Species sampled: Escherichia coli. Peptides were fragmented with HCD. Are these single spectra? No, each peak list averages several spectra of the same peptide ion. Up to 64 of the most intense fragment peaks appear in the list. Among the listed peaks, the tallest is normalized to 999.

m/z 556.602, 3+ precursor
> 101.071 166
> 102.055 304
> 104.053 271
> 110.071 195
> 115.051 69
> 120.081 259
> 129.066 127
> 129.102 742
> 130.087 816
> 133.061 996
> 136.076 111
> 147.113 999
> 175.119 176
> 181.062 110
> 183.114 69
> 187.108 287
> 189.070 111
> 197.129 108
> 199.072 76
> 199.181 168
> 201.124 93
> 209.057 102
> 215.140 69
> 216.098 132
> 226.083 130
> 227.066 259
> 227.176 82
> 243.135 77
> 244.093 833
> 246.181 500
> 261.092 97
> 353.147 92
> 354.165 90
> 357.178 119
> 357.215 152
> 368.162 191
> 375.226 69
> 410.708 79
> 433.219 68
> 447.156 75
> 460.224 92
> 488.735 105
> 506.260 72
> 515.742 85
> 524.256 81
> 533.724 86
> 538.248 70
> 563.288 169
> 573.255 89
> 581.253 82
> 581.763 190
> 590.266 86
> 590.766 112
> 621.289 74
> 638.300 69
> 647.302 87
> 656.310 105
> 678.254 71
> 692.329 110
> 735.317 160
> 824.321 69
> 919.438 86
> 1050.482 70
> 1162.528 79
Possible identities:
- DQLLENLQEGMEVK + a sodium ion in place of a proton (+21.982 Da) (site open) - very high, 99%
Protein: Small ribosomal subunit protein bS1 (rpsA, P0AG67); Protein positions: 183-196; Taxon: Escherichia coli
Interpreted peaks: 101.071 -> imm(Q) | 102.055 -> imm(E) | 104.053 -> imm(M) | 129.102 -> y1-18 | 130.087 -> y1-17 | 147.113 -> y1 | 189.070 -> internal GM | 199.181 -> internal LL-28 | 216.098 -> a2 | 226.083 -> b2-18 | 227.066 -> b2-17 | 227.176 -> internal LL | 244.093 -> b2 | 246.181 -> y2 | 261.092 -> internal ME | 357.178 -> b3 | 357.215 -> y3-18 | 375.226 -> y3 | 410.708 -> y7(2+) | 447.156 -> internal EGME | 506.260 -> y4 | 515.742 -> y9-17(2+) | 524.256 -> y9(2+) | 563.288 -> y5 | 590.766 -> y10-18(2+) | 621.289 -> b5 | 647.302 -> y11-18(2+) | 656.310 -> y11(2+) | 692.329 -> y6 | 735.317 -> b6 | 1162.528 -> b10